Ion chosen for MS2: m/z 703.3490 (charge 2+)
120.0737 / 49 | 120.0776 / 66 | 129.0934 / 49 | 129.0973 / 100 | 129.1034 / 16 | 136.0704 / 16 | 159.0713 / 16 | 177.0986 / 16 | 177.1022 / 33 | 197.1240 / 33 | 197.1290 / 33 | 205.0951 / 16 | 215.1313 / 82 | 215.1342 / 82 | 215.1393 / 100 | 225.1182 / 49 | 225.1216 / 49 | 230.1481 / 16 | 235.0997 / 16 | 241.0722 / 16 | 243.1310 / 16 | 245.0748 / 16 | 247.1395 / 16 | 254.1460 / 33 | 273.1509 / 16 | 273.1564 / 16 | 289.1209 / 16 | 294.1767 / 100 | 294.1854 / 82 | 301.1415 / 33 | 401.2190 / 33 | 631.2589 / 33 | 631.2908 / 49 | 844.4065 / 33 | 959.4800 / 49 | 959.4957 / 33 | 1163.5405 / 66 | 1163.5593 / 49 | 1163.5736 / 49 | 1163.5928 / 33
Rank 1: ELGFDSSNVYKF (0.90)
Elemental formula: C65H92N14O21 | Calculated mass: 1404.6561 Da | Mass error: +19.4 ppm | Explained intensity: 21% | Species: Chlamydomonas reinhardtii | Neutral mass: 1404.683 Da
Peak identities: 215.1393 a2; 225.1216 b2-H2O; 243.1310 b2; 294.1854 y2; 844.4065 y7; 1163.5405 y10

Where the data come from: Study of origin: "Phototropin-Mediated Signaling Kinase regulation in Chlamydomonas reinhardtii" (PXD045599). The sample originates from Chlamydomonas reinhardtii. Cell lysis, methanol-chloroform precipitation, trypsin digestion, C18 cleanup, Fe-IMAC phosphopeptide enrichment, nanoUPLC C18 separation, TripleTOF 5600, label-free. Digestion was done with trypsin. Measurements were performed with TripleTOF 5600 as the instrument.